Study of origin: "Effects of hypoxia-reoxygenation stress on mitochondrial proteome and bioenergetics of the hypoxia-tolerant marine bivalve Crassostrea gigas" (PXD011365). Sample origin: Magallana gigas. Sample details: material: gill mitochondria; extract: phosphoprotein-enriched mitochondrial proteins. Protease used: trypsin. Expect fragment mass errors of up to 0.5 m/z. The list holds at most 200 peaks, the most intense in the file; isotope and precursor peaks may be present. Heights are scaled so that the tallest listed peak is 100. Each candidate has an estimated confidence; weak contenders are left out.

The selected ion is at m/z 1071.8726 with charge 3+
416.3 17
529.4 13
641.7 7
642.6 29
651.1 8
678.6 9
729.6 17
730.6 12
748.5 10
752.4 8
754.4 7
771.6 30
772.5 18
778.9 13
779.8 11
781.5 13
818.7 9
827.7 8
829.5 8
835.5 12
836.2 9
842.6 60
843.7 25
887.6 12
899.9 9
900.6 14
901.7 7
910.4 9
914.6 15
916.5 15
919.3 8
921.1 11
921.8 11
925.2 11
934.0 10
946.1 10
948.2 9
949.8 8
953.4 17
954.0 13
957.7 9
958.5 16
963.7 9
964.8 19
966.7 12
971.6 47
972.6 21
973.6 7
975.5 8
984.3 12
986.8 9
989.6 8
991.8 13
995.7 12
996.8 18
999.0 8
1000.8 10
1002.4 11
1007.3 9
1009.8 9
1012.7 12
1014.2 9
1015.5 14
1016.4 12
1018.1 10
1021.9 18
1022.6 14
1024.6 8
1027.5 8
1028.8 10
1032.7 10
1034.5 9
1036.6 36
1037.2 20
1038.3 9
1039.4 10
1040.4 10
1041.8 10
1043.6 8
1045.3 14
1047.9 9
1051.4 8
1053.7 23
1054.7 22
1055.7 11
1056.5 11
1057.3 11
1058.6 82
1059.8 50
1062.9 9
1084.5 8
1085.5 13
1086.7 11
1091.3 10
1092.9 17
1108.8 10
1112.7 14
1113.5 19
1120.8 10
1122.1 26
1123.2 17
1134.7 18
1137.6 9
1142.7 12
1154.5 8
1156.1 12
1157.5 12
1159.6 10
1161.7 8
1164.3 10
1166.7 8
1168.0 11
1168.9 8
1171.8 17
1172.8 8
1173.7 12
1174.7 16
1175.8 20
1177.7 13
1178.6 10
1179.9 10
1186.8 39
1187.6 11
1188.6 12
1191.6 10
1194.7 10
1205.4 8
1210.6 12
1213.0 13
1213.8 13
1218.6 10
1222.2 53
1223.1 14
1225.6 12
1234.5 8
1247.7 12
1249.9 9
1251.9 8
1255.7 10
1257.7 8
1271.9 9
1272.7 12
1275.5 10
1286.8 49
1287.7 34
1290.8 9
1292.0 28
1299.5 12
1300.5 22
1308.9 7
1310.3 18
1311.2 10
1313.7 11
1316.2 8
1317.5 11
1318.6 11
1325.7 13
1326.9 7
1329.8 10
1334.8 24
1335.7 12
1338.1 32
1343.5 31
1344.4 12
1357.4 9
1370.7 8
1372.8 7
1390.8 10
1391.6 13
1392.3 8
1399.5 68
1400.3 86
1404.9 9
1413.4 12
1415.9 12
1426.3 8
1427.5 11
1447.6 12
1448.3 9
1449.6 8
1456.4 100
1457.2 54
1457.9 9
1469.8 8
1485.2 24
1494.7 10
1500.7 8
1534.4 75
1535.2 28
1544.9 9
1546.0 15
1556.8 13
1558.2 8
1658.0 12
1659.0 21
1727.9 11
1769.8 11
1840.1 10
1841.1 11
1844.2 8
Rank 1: RAYNM(+15.99)QEYSAVGAVIEEDLSEAELIIGVK 99%
Calculated monoisotopic mass: 3212.5911 Da
Precursor mass error: +1.5 ppm
Intensity explained: 31%
Bonds covered: 14 of 28
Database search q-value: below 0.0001
Precursor neutral mass: 3212.596 Da
Order not shown by the fragments: R1-G12, A13-V14, D18-L19, G27-V28
Annotated peaks:
416.3,y4
529.4,y5
642.6,y6
752.4,a6
754.4,y7-NH3
771.6,y7
772.5,y7 M+1
778.9,b14^2
829.5,y15^2
835.5,b15^2
842.6,y8
843.7,y8 M+1
899.9,b16^2
914.6,y17^2
971.6,y9
972.6,y9 M+1
1058.6,y10
1059.8,y10 M+1
1122.1,b20^2
1186.8,b21^2
1222.2,b22^2
1286.8,y12
1287.7,y12 M+1
1343.5,b24^2
1399.5,b25^2
1456.4,b26^2
1534.4,b28^2
1544.9,y14
1556.8,b14
1658.0,y15